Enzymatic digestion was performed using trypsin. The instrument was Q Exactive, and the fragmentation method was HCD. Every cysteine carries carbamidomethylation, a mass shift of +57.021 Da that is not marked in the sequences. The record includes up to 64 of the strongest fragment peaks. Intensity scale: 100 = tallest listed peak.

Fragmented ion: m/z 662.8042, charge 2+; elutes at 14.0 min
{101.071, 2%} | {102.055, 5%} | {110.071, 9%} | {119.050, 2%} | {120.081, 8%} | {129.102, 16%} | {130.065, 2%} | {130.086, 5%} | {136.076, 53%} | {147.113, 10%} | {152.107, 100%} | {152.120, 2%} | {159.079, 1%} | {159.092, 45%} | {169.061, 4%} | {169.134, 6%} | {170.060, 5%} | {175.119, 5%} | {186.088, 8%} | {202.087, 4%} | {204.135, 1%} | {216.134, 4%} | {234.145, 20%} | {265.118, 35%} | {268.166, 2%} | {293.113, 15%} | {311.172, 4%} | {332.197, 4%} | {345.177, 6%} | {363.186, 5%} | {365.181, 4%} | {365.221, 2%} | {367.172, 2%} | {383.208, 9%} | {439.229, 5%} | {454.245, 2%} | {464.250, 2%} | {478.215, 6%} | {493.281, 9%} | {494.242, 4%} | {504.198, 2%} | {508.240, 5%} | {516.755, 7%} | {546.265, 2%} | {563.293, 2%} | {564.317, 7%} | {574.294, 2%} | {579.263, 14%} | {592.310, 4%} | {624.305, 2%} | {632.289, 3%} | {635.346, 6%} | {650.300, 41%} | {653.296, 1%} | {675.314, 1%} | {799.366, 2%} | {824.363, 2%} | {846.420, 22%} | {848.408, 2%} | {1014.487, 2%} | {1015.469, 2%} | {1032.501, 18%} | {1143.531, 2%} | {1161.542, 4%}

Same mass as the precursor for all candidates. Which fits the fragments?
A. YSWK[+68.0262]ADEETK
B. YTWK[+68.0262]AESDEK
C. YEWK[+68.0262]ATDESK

C, namely YEWK[+68.0262]ATDESK.

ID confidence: 0.99
Annotated peaks:
| m/z | ion |
|---|---|
| 102.055 | imm. E |
| 129.102 | y1-18 |
| 130.086 | y1-17 |
| 136.076 | imm. Y |
| 147.113 | y1 |
| 159.092 | imm. W |
| 216.134 | y2-18 |
| 234.145 | y2 |
| 265.118 | a2 |
| 268.166 | internal K[+68.0262]A |
| 293.113 | b2 |
| 345.177 | y3-18 |
| 363.186 | y3 |
| 383.208 | internal WK[+68.0262] |
| 454.245 | internal WK[+68.0262]A |
| 478.215 | y4 |
| 508.240 | y8-17^2 |
| 516.755 | y8^2 |
| 579.263 | y5 |
| 632.289 | y6-18 |
| 650.300 | y6 |
| 675.314 | b4 |
| 846.420 | y7 |
| 1014.487 | y8-18 |
| 1015.469 | y8-17 |
| 1032.501 | y8 |
| 1143.531 | y9-18 |
| 1161.542 | y9 |